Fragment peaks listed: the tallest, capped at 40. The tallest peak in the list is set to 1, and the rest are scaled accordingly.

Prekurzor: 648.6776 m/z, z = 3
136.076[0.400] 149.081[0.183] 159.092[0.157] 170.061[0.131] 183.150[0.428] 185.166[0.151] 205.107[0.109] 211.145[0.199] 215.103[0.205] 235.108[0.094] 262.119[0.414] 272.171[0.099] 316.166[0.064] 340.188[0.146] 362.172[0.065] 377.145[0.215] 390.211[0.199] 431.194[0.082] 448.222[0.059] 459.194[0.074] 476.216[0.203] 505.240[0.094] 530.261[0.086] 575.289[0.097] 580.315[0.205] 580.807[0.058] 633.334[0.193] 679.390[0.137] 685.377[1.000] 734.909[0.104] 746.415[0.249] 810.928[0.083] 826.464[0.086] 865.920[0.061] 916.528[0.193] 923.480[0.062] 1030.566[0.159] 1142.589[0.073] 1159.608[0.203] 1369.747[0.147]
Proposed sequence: VDFNVPIENGIIKDTNR
Posterior probability: 0.99
PTMs: none; Formula: C85H138N24O28; Calculated monoisotopic mass: 1943.0112 Da; Matched intensity: 71%; Backbone bonds with an ion: 11 of 16; Organism: Plasmodium falciparum; Measured neutral mass: 1943.011 Da
What each peak is:
136.076[0.400](?) 149.081[0.183](?) 159.092[0.157](?) 170.061[0.131](?) 183.150[0.428](internal PI-CO) 185.166[0.151](?) 205.107[0.109](?) 211.145[0.199](internal PI) 215.103[0.205](b2) 235.108[0.094](?) 262.119[0.414](internal FN) 272.171[0.099](?) 316.166[0.064](?) 340.188[0.146](internal PIE) 362.172[0.065](b3) 377.145[0.215](internal DFN) 390.211[0.199](y3) 431.194[0.082](?) 448.222[0.059](a4) 459.194[0.074](b4-NH3) 476.216[0.203](b4) 505.240[0.094](y4) 530.261[0.086](?) 575.289[0.097](b5) 580.315[0.205](y10(2+)) 580.807[0.058](?) 633.334[0.193](y5) 679.390[0.137](?) 685.377[1.000](y12(2+)) 734.909[0.104](y13(2+)) 746.415[0.249](y6) 810.928[0.083](?) 826.464[0.086](?) 865.920[0.061](?) 916.528[0.193](y8) 923.480[0.062](?) 1030.566[0.159](y9) 1142.589[0.073](y10-NH3) 1159.608[0.203](y10) 1369.747[0.147](y12)

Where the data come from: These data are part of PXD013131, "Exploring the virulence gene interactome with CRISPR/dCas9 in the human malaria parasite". Origin (species): Plasmodium falciparum 3D7. Experimental condition: strain: 3D7. The proteins had been digested by trypsin. The measurements used Q Exactive HF-X as the mass spectrometer and HCD for fragmentation.